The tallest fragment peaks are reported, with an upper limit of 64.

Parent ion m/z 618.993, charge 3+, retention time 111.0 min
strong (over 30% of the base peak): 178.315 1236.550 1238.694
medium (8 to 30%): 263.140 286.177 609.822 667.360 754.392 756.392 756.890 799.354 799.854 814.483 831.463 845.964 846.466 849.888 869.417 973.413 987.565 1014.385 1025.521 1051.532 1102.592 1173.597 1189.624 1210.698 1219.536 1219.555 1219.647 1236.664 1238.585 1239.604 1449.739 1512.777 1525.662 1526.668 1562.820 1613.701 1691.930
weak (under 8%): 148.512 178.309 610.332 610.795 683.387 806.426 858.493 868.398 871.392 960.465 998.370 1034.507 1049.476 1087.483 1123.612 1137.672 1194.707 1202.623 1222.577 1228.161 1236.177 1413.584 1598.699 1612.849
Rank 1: IDVLPEFRDSYPIKY (confident, 99%)
PTMs: none | Molecular formula: C88H131N19O25 | Explained intensity: 26% | Cleavages seen: 8 of 14 | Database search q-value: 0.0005 | From protein: Hepatocyte growth factor receptor (MET, P08581) | Taxon: Homo sapiens | Order taken from the database: I1-V3, L4-F7, Y11-P12
Ion assignments:
754.392: z6+
869.417: z7+
1025.521: z8+
756.392: z12++
831.463: c7+
987.565: c8+
1102.592: c9+
1189.624: c10+
1449.739: c12+
1562.820: c13+
845.964: c14++
1173.597: z9+H+
1512.777: z12+H+
683.387: c6-H+
756.890: z12++ 13C
846.466: c14++ 13C

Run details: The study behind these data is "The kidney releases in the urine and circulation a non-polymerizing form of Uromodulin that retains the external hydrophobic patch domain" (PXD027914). Organism: Homo sapiens. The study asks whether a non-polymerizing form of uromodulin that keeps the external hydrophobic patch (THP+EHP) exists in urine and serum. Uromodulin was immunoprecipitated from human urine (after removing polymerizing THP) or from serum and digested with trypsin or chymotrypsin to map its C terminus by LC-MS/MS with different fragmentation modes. Conditions of this sample: method: Orbitrap Fusion Lumos, chymotrypsin digest, EThcD. Proteolysis was carried out with chymotrypsin. Note that fragmentation was by EThcD.